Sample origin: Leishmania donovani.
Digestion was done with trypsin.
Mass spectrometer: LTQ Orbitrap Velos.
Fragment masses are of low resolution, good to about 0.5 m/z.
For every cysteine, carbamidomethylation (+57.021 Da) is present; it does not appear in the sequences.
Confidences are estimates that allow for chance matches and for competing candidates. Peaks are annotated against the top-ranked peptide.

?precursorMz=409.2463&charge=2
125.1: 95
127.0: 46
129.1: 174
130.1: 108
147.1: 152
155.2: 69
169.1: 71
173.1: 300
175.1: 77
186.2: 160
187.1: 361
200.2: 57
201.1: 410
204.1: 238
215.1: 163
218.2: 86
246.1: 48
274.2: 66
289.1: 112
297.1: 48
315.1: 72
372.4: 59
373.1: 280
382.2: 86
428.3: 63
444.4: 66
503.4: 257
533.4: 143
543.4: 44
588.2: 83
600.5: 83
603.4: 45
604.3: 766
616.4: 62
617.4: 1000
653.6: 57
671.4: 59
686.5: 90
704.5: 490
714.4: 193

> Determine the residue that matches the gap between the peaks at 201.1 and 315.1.
The gap amounts to 114.0; the matching residue is asparagine (N) at residue mass 114.0.

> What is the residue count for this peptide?
It contains 8 residues.

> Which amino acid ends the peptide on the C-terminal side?
Lysine, i.e. K.

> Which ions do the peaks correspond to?
147.1 = y1+ | 218.2 = y2+ | 289.1 = y3+ | 503.4 = y5+ | 617.4 = y6+ | 704.5 = y7+ | 201.1 = b2+ | 315.1 = b3+ | 428.3 = b4+ | 671.4 = b7+ | 129.1 = y1-H2O+ | 200.2 = y2-H2O+ | 373.1 = y4-NH3+ | 686.5 = y7-H2O+ | 297.1 = b3-H2O+ | 173.1 = a2+

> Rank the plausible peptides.
LSNITAAK 0.99

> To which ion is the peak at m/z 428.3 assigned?
The peak at m/z 428.3 belongs to b4+, i.e. the first 4 residues (LSNI), charge 1+.

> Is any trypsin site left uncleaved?
None were missed.

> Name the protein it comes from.
T-complex protein 1 subunit delta (CGC21_34315, A0A3S7WWK8), residues 35 to 42; it is shared, with other genes numbering 3.

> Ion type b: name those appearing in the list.
b2, b3, b4 and b7.